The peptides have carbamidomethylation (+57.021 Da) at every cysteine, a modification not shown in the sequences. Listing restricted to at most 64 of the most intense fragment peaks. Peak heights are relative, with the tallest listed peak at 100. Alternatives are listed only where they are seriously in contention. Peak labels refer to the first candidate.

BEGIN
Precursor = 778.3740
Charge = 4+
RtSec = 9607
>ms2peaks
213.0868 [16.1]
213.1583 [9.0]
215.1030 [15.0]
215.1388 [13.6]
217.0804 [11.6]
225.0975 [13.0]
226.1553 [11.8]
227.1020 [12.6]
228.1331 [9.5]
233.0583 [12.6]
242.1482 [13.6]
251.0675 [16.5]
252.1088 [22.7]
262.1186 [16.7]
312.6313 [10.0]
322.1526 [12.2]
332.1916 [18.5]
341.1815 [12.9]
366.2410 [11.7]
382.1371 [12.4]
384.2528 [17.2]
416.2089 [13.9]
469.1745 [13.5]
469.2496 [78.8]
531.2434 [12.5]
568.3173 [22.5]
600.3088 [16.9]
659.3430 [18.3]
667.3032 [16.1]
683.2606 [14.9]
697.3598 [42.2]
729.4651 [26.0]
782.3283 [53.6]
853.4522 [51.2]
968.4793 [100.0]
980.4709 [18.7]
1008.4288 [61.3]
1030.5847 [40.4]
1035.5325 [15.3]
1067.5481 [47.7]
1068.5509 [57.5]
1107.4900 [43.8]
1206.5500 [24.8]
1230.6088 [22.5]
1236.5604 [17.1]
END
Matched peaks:
332.1916	y3 +NAK
469.2496	y4 +H
568.3173	y5 +V
697.3598	y6 +E
853.4522	y8 +GV
968.4793	y9 +D
1067.5481	y10 +V
1230.6088	y11 +Y
980.4709	b9
1206.5500	b11 +PE
382.1371	internal HED
1068.5509	y10 M+1
Best match: VVVDVSHEDPEVQFNWYVDGVEVHNAK (high, 90%)
Modifications: none | Elemental formula: C140H204N36O45 | Precursor mass error: -3.6 ppm | Matched intensity: 44% | Cleavages seen: 10 of 26 | Taxon: Homo sapiens | Measured neutral mass: 3109.467 Da | Stretches of unproven order: V1-D9, P10-E11, V12-W16, G20-V21, N25-K27

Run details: The sample originates from Homo sapiens. The sample: material: colon mucosa biopsy; clinical group: rheumatoid arthritis, gastrointestinal healthy; method: label-free LC-MS/MS, Q Exactive Plus, positive DDA. The method of fragmentation was HCD.